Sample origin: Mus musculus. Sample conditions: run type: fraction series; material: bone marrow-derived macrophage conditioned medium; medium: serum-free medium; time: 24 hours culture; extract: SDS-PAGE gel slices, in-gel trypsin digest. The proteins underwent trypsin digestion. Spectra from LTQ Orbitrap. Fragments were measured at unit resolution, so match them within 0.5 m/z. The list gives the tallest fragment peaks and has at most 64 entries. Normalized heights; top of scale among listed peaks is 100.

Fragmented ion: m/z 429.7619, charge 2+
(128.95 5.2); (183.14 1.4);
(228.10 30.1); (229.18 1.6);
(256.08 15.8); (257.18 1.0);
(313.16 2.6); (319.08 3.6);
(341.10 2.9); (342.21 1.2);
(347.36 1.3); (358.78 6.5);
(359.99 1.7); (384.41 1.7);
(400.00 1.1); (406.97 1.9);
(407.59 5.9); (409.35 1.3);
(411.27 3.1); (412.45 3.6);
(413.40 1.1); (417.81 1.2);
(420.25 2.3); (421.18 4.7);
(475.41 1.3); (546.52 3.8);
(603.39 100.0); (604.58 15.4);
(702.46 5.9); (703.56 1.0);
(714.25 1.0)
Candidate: [+57.0215]-VVGAQSLK (0.85); else something else (0.15)
Modifications: carbamidomethylation on the N-terminus
Chemical formula: C37H67N11O12
Monoisotopic mass: 857.4971 Da
Share of listed intensity explained: 75%
Bonds covered: 3 of 7
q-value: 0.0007
Source protein: 6-phosphogluconate dehydrogenase, decarboxylating (Pgd, Q9DCD0)
Position in protein: 52-59
Protein's organism: Mus musculus
Identified fragments:
(128.95 5.2) "unassigned"; (183.14 1.4) "unassigned";
(228.10 30.1) "a2+"; (229.18 1.6) "unassigned";
(256.08 15.8) "b2+"; (257.18 1.0) "unassigned";
(313.16 2.6) "b3+"; (319.08 3.6) "unassigned";
(341.10 2.9) "unassigned"; (342.21 1.2) "unassigned";
(347.36 1.3) "unassigned"; (358.78 6.5) "unassigned";
(359.99 1.7) "unassigned"; (384.41 1.7) "unassigned";
(400.00 1.1) "unassigned"; (406.97 1.9) "unassigned";
(407.59 5.9) "unassigned"; (409.35 1.3) "unassigned";
(411.27 3.1) "unassigned"; (412.45 3.6) "unassigned";
(413.40 1.1) "unassigned"; (417.81 1.2) "unassigned";
(420.25 2.3) "unassigned"; (421.18 4.7) "unassigned";
(475.41 1.3) "unassigned"; (546.52 3.8) "y5+";
(603.39 100.0) "y6+"; (604.58 15.4) "y6+ 13C";
(702.46 5.9) "y7+"; (703.56 1.0) "y7+ 13C";
(714.25 1.0) "unassigned"